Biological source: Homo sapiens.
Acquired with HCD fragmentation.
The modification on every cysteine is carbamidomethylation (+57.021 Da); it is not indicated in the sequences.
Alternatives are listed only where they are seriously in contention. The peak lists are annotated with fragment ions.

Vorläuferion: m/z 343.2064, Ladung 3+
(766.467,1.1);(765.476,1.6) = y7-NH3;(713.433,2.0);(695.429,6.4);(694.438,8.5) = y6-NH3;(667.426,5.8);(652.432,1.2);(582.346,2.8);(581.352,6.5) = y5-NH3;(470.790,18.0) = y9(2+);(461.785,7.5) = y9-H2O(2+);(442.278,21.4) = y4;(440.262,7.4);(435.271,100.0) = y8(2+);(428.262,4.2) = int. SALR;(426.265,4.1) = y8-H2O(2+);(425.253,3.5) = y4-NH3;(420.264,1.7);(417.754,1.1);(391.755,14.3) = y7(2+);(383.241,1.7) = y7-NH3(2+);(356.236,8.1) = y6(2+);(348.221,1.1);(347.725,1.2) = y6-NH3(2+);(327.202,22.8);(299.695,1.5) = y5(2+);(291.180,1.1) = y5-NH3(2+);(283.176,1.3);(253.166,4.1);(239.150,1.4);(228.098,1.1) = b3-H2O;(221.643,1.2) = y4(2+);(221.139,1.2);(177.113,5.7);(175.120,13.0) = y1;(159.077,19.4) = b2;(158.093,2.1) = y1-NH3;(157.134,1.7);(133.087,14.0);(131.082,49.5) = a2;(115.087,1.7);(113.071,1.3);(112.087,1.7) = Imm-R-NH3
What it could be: {"SASALRPGLR": "99%"}
Elemental formula: C43H78N16O13
Calculated mass: 1026.5934 Da
Error: +3.8 ppm
Cleavages seen: 7 of 9
Protein match: Ly6/PLAUR domain-containing protein 1 (LYPD1, Q8N2G4)
Species: Homo sapiens
Observed mass: 1026.597 Da